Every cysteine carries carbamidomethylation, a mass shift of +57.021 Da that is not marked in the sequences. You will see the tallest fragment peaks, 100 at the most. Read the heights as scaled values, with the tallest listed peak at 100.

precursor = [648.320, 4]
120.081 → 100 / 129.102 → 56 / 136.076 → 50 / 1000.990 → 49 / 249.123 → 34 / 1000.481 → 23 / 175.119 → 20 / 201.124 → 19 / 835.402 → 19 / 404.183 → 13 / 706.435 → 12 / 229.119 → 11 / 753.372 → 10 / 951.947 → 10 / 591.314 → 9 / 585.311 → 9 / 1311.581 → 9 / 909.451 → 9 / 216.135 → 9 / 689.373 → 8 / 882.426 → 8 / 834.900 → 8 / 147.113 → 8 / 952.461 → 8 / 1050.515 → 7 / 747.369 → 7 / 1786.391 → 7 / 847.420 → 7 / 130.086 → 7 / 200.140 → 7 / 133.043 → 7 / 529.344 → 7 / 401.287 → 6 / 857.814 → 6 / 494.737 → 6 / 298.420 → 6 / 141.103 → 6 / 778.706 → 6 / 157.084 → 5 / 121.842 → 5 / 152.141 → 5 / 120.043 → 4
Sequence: FESKVPSFYYRPTPSDCQLLR
Assignment confidence: 0.90
Runners-up: -
Chemical formula: C118H176N30O34S; Theoretical neutral mass: 2589.2686 Da; Intensity explained: 56%; Backbone bonds with an ion: 8 of 20; Source protein: Arf-GAP with dual PH domain-containing protein 1 (ADAP1, O75689); Residues: 85-105; Observed mass: 2589.251 Da
Explained peaks:
| m/z | ion |
|---|---|
| 120.08 | imm(F) |
| 136.08 | imm(Y) |
| 1000.99 | y(16)++ M+1 |
| 249.12 | a(2)+ |
| 1000.48 | y(16)++ |
| 175.12 | y(1)+ |
| 753.37 | y(12)++ |
| 951.95 | y(15)++ |
| 591.31 | b(5)+ |
| 216.14 | internal SK |
| 689.37 | y(5)+ |
| 834.90 | y(13)++ |
| 133.04 | imm(C(cam)) |
| 529.34 | y(4)+ |
| 401.29 | y(3)+ |

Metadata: The specimen is from Homo sapiens. Recorded for this sample: material: peripheral blood mononuclear cells; treatment: inflammatory stimulation plus dexamethasone; extract: cytoplasmic proteins. Proteolysis: trypsin. The method of fragmentation was HCD.